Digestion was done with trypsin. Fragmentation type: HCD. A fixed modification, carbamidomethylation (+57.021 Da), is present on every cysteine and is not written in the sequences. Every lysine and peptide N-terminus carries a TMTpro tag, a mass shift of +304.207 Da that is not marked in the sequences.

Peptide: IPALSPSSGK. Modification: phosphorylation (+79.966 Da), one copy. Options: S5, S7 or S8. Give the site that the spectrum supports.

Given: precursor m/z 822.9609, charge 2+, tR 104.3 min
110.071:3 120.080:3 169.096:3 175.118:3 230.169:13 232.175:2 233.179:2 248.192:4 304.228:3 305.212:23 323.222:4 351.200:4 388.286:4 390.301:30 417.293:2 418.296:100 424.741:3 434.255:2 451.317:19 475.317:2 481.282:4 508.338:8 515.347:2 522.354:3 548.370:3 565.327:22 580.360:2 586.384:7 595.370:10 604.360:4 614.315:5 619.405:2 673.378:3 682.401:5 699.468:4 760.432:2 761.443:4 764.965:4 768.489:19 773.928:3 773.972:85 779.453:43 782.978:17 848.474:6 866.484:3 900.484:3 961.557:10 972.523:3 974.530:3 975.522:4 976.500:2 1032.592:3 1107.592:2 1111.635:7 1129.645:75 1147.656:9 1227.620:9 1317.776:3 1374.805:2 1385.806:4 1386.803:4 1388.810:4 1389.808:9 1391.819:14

The site of modification is S5; the peptide is IPALS(ph)PSSGK. The ions y4+ at 682.401 and y5+ at 779.453 fit S5 and not S7. Judged by y3+ at 595.370, y4+ at 682.401 and y5+ at 779.453, the fit is to S5 and not to S8.

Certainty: 0.99
Explained peaks: PA internal = 169.096 | tag ion = 305.212 | a1+ = 390.301 | b1+ = 418.296 | y6-H3PO4++ = 424.741 | y1+ = 451.317 | y7-H3PO4++ = 481.282 | y2+ = 508.338 | b2+ = 515.347 | y9-H3PO4++ = 565.327 | b3+ = 586.384 | y3+ = 595.370 | y9++ = 614.315 | y4+ = 682.401 | b4+ = 699.468 | y5-H2O+ = 761.443 | b5-H3PO4+ = 768.489 | prec-H3PO4++ = 773.972 | y5+ = 779.453 | y6-H3PO4+ = 848.474 | y7-H3PO4+ = 961.557 | y8-H3PO4+ = 1032.592 | y9-H3PO4+ = 1129.645 | y9+ = 1227.620